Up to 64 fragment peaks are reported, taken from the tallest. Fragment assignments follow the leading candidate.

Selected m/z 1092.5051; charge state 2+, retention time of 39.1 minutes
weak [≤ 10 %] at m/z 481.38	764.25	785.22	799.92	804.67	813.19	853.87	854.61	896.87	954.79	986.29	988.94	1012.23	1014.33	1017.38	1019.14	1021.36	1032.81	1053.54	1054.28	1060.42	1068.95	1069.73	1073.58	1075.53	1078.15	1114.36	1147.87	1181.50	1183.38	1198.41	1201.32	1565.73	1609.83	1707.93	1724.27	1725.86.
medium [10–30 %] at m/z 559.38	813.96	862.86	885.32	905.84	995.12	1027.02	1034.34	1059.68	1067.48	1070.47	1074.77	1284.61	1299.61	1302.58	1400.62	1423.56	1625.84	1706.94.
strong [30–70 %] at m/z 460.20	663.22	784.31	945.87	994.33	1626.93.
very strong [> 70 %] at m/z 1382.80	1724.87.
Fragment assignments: y4+ = 460.20; y5+ = 559.38; y7+ = 784.31; y8+ = 885.32; y11+ = 1070.47; y12+ = 1198.41; y14+ = 1423.56; b2+ = 481.38; b7+ = 1114.36; b10+ = 1299.61; b11+ = 1400.62; b13+ = 1625.84; b14+ = 1724.87; y11-NH3+ = 1053.54; y12-NH3+ = 1181.50; b4-H3PO4+ = 663.22; b8-H3PO4+ = 1073.58; b11-H3PO4+ = 1302.58; b14-H3PO4+ = 1626.93; b14-H2O+ = 1706.94; b14++ or b15-H3PO4++ = 862.86; b17-H3PO4++ or b16++ = 954.79; y7+ 13C = 785.22; b14-H2O+ 13C = 1707.93; b14+ 13C = 1725.86
Proposed peptide: (+229.16)-NHLS(+79.97)PQQGGATPQVPSPC(+57.02) (99%)
Modifications: a TMT 6/10/11-plex tag on the N-terminus, phosphorylation on S4 and carbamidomethylation on C18; Chemical formula: C86[13C]4H144N26[15N]O32PS; Calculated mass: 2183.0034 Da; Precursor mass error: -3.5 ppm; Explained intensity: 51%; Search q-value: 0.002; From protein: Sentrin-specific protease 3 (SENP3, Q9H4L4); Position in protein: 166-183; Neutral mass: 2182.996 Da; Specificity: one end was not made by the enzyme

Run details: The sample derives from Homo sapiens. The sample: strain: HEK293T; material: cells; extract: phosphopeptide enrichment (Fe-NTA); fraction: 4. Digestion protease: trypsin. The spectra come from Orbitrap Fusion Lumos, and fragmentation was by CID. Expect fragment mass errors of up to 0.5 m/z.